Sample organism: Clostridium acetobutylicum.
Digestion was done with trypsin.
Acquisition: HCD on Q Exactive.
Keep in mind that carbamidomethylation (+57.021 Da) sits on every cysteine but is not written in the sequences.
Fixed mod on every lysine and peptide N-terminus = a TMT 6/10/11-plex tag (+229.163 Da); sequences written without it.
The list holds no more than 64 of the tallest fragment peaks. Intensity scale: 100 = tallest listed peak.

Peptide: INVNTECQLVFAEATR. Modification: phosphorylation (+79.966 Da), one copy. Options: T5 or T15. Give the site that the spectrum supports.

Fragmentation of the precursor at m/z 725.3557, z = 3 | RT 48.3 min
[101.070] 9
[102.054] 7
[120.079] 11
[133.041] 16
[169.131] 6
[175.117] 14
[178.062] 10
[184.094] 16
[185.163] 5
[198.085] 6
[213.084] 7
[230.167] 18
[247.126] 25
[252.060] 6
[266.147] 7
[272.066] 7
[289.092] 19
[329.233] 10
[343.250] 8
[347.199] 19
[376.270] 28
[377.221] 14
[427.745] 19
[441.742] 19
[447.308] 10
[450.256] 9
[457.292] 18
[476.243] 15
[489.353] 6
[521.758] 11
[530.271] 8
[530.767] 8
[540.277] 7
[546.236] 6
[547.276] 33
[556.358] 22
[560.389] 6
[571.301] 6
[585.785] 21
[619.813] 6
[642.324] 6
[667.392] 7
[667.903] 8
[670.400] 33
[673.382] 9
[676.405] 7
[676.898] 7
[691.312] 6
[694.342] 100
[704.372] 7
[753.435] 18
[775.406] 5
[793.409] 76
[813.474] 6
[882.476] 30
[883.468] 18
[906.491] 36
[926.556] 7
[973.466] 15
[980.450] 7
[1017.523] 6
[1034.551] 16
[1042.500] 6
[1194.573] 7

Site: T5. Peptide: INVNT[Phospho]ECQLVFAEATR. T5 accounts for y6 at 694.342, y7 at 793.409 and y8 at 906.491, which T15 cannot do.

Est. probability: 99%
Ion assignments: 101.070 (immonium Q) | 102.054 (immonium E) | 120.079 (immonium F) | 133.041 (immonium C(cam)) | 175.117 (y1) | 230.167 (whole tag) | 289.092 (CQ internal) | 343.250 (b1) | 347.199 (y3) | 457.292 (b2) | 476.243 (y4) | 547.276 (y5) | 556.358 (b3) | 670.400 (b4) | 694.342 (y6) | 753.435 (b5-H3PO4) | 775.406 (y7-H2O) | 793.409 (y7) | 882.476 (b6-H3PO4) | 906.491 (y8) | 980.450 (b6) | 1017.523 (y9-NH3) | 1034.551 (y9) | 1042.500 (b7-H3PO4) | 1194.573 (y10)